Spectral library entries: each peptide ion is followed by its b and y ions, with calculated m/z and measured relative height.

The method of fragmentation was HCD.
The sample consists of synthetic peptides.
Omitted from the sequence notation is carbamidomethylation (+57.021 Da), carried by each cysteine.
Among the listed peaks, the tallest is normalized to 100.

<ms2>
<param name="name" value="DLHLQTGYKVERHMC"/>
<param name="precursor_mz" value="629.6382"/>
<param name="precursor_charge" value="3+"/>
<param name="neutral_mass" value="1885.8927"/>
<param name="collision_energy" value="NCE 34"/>
<mz>179.048 229.118 240.134 302.128 310.089 366.177 366.649 383.198 416.184 447.148 479.261 480.231 528.777 561.763 578.311 590.273 603.249 607.320 640.797 704.827 708.367 720.883 732.292 761.369 765.389 789.413 829.898 831.360 854.933 928.452 959.455 1056.547 1122.518 1179.540 1280.587</mz>
<rel_int>100 30 3 1 15 81 1 2 8 9 14 12 1 4 3 7 10 13 13 14 2 2 26 35 6 3 14 30 1 4 10 1 2 3 2</rel_int>
<label>"y1" "b2" "b4++" "y4++" "y2" "b3" "y5++" "b7++" "y6++" "y3" "b4" "y7++" "b9++" "y8++" "b10++" "y9++" "y4" "b5" "y10++" "y11++" "b6" "b12++" "y5" "y12++" "b7" "b13++" "y13++" "y6" "b14++" "b8" "y7" "b9" "y8" "y9" "y10"</label>
</ms2>

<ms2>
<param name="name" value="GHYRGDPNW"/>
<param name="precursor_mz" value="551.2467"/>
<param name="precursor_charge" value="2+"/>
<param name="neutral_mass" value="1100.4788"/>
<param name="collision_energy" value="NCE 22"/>
<mz>195.088 205.097 319.140 343.654 358.151 392.180 416.193 449.202 514.252 522.736 571.274 686.300 744.342 783.353 897.396 907.406</mz>
<rel_int>29 28 7 2 3 5 54 100 4 4 1 74 5 7 49 33</rel_int>
<label>"b2" "y1" "y2" "b6++" "b3" "b7++" "y3" "b8++" "b4" "y8++" "b5" "b6" "y6" "b7" "b8" "y7"</label>
</ms2>

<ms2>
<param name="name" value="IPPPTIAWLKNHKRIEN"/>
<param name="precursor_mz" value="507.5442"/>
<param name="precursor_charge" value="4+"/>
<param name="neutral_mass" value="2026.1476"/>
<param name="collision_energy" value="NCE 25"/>
<mz>133.061 211.144 446.586 470.265 506.297 507.960 519.794 531.289 573.993 576.336 606.344 619.381 638.695 669.375 704.894 860.486</mz>
<rel_int>9 9 2 2 2 3 1 1 8 3 100 1 30 5 3 3</rel_int>
<label>"y1" "b2" "y10+++" "y11+++" "b5" "y12+++" "y8++" "y4" "y14+++" "y9++" "y15+++" "b6" "y16+++" "y10++" "y11++" "y14++"</label>
</ms2>

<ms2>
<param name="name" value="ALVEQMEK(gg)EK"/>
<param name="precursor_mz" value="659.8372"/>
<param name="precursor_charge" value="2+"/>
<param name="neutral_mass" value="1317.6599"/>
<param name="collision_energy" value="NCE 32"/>
<mz>147.113 185.128 276.155 284.197 413.239 518.293 541.298 567.777 647.336 778.376 906.435 1035.478 1134.546</mz>
<rel_int>21 80 4 24 5 25 5 5 30 54 43 100 45</rel_int>
<label>"y1" "b2" "y2" "b3" "b4" "y3" "b5" "y8++" "y4" "y5" "y6" "y7" "y8"</label>
</ms2>

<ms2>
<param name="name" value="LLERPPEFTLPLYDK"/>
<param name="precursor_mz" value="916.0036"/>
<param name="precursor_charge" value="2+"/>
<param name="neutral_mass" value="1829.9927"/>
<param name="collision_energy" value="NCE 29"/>
<mz>147.113 262.140 425.203 512.319 538.287 542.295 598.837 635.340 647.364 660.348 703.906 738.398 748.424 785.437 835.467 849.472 859.462 982.536 996.540 1083.583 1196.667 1319.688 1406.804 1569.868 1684.895</mz>
<rel_int>16 28 38 21 3 8 9 84 12 7 2 11 8 6 6 3 5 6 3 19 100 17 27 17 15</rel_int>
<label>"y1" "y2" "y3" "b4" "y4" "b9++" "b10++" "y5" "b11++" "y11++" "b12++" "y12++" "y6" "b13++" "b7" "y7" "y14++" "b8" "y8" "b9" "b10" "y11" "b12" "b13" "b14"</label>
</ms2>

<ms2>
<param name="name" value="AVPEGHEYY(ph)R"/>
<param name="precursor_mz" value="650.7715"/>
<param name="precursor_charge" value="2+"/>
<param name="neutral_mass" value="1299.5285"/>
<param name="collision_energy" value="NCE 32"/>
<mz>171.113 175.119 418.149 424.160 452.671 517.192 565.719 581.212 615.253 710.255 847.313 904.335 1033.377 1130.430</mz>
<rel_int>3 1 1 4 10 6 100 6 2 5 4 13 4 14</rel_int>
<label>"b2" "y1" "y2" "y5++" "y6++" "y7++" "y8++" "y3" "y9++" "y4" "y5" "y6" "y7" "y8"</label>
</ms2>

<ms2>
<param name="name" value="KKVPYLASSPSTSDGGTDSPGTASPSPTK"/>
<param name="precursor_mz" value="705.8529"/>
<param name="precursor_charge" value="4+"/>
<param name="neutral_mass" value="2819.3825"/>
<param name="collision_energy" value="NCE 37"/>
<mz>129.102 147.113 248.160 257.197 265.153 308.669 345.213 356.266 365.237 400.755 432.245 444.271 471.748 487.787 515.264 529.298 536.313 579.830 616.330 673.869 687.367 729.466 731.383 759.894 788.415 800.503 838.928 845.436 896.442 939.958 942.489 974.567 1029.521 1144.548 1146.553 1158.652 1259.699 1359.639 1461.758 1575.801</mz>
<rel_int>24 19 17 10 8 3 100 36 3 4 26 3 37 5 3 93 2 2 69 1 42 15 6 2 31 12 3 58 10 9 43 19 6 5 1 4 3 1 2 1</rel_int>
<label>"b2++" "y1" "y2" "b2" "y5++" "y6++" "y3" "b3" "b6++" "b7++" "y4" "b8++" "y10++" "b9++" "y11++" "y5" "b10++" "b11++" "y6" "b13++" "y7" "b6" "b14++" "b15++" "y8" "b7" "b17++" "y9" "b18++" "b19++" "y10" "b9" "y11" "y12" "b24++" "b11" "b12" "y15" "b14" "b16"</label>
</ms2>

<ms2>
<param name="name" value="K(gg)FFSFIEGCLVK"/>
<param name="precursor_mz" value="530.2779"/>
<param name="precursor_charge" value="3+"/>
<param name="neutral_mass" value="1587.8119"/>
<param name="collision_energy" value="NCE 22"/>
<mz>147.113 246.181 288.662 353.184 359.265 386.195 390.214 409.726 442.737 483.260 507.258 519.296 537.282 576.317 624.314 705.360 771.382 818.444 884.466 965.512 1013.509</mz>
<rel_int>8 5 2 3 2 1 4 17 5 3 4 3 2 42 13 94 100 18 17 2 1</rel_int>
<label>"y1" "y2" "y5++" "y6++" "y3" "b5++" "b2" "y7++" "b6++" "y8++" "b7++" "y4" "b3" "y5" "b4" "y6" "b5" "y7" "b6" "y8" "b7"</label>
</ms2>

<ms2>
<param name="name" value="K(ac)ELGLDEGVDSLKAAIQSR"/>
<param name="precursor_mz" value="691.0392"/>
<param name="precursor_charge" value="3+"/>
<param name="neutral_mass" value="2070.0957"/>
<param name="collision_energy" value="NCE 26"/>
<mz>300.155 387.235 390.210 413.239 470.261 487.293 503.294 574.331 583.345 622.852 645.368 687.373 744.886 773.463 801.428 829.939 886.481 951.002 973.579 1088.606</mz>
<rel_int>25 2 2 12 2 3 1 3 2 6 6 9 20 3 11 69 100 15 3 3</rel_int>
<label>"b2" "y7++" "y3" "b3" "b4" "y9++" "y4" "y5" "b5" "y12++" "y6" "y13++" "y14++" "y7" "y15++" "y16++" "y17++" "y18++" "y9" "y10"</label>
</ms2>

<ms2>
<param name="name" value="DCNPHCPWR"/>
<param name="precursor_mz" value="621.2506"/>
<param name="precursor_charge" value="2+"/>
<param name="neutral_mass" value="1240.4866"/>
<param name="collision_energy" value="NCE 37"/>
<mz>175.119 276.065 378.174 390.108 426.700 458.251 563.737 618.282 624.219 755.341 784.250 852.393 966.436</mz>
<rel_int>31 40 44 7 26 61 2 91 7 39 3 100 20</rel_int>
<label>"y1" "b2" "y5++" "b3" "y6++" "y3" "y8++" "y4" "b5" "y5" "b6" "y6" "y7"</label>
</ms2>

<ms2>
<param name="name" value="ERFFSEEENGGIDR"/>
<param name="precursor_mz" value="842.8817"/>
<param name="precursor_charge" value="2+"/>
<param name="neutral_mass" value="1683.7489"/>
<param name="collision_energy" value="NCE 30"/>
<mz>175.119 286.151 290.146 517.273 580.288 631.316 760.358 778.360 796.362 889.401 925.405 1018.444 1054.448 1105.476 1168.491 1252.544 1282.533 1399.612 1510.645</mz>
<rel_int>100 21 4 11 4 30 25 97 18 23 16 12 21 31 5 19 5 25 40</rel_int>
<label>"y1" "b2" "y2" "y5" "b4" "y6" "y7" "y13++" "b6" "y8" "b7" "y9" "b8" "y10" "b9" "y11" "b11" "y12" "b13"</label>
</ms2>